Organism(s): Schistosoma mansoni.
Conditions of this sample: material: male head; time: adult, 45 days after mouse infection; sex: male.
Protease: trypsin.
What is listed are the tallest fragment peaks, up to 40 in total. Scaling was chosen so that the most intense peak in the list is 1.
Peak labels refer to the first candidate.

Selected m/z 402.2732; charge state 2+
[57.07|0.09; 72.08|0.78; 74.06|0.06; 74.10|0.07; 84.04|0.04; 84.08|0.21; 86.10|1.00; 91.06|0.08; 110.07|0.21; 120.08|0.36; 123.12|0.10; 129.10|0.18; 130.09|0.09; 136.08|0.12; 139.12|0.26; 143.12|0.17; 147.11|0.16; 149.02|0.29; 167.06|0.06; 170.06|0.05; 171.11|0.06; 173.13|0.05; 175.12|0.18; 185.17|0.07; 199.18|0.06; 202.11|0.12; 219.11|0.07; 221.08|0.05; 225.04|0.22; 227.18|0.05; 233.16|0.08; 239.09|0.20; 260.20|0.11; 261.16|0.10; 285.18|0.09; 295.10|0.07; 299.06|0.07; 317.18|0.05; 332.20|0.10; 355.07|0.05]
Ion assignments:
* 147.11 = y1 +K
* 260.20 = y2 +L
* 171.11 = b2 +VA
* 129.10 = y1-H2O
* 130.09 = y1-NH3
* 143.12 = a2
* 199.18 = int(LL-CO)
* 219.11 = int(AF)
* 227.18 = int(LL)
* 233.16 = int(FL-CO)
* 261.16 = int(FL)
* 332.20 = int(AFL)
* 72.08 = immonium V
* 84.08 = immonium K-NH3
* 86.10 = immonium L/I
* 120.08 = immonium F
Peptide candidates:
  VAFLLLK	moderate